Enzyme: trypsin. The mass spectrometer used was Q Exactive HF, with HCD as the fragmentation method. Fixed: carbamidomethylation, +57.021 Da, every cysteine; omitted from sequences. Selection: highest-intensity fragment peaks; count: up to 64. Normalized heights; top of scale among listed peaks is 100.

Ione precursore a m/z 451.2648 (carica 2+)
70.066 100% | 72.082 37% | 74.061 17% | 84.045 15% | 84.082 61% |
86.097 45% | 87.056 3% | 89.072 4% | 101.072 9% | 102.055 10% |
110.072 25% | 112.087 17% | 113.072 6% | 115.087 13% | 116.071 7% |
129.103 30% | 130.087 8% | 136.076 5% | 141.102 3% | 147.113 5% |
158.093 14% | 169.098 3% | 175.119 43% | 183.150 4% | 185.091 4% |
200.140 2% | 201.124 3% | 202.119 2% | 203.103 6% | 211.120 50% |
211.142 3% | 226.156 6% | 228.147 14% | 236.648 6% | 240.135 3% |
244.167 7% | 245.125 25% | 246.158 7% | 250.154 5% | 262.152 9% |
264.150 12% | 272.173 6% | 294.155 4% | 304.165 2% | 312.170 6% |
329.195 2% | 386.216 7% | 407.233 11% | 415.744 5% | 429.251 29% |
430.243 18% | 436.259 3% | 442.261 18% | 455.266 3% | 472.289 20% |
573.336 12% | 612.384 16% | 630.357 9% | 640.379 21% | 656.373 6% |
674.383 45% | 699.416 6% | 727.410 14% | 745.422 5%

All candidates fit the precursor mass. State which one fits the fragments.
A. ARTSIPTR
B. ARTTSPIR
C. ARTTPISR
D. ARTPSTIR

ARTTPISR, listed as C. Count the b and y ions that match: 7 for A, 10 for B, 13 for C and 7 for D.

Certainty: confident
Annotation:
* 70.07 = immonium P
* 74.06 = immonium T
* 86.10 = immonium L/I
* 112.09 = immonium R-NH3
* 158.09 = y1-NH3
* 175.12 = y1
* 185.09 = int. TT-H2O
* 201.12 = int. IS
* 203.10 = int. TT
* 211.12 = b2-NH3
* 228.15 = b2
* 236.65 = y4++
* 245.13 = y2-NH3
* 262.15 = y2
* 264.15 = b5++
* 312.17 = b3-NH3
* 329.20 = b3
* 407.23 = y7-NH3++
* 415.74 = y7++
* 430.24 = b4
* 442.26 = prec-H2O++
* 455.27 = y4-NH3
* 472.29 = y4
* 573.34 = y5
* 612.38 = a6
* 640.38 = b6
* 656.37 = y6-H2O
* 674.38 = y6
* 699.42 = a7
* 727.41 = b7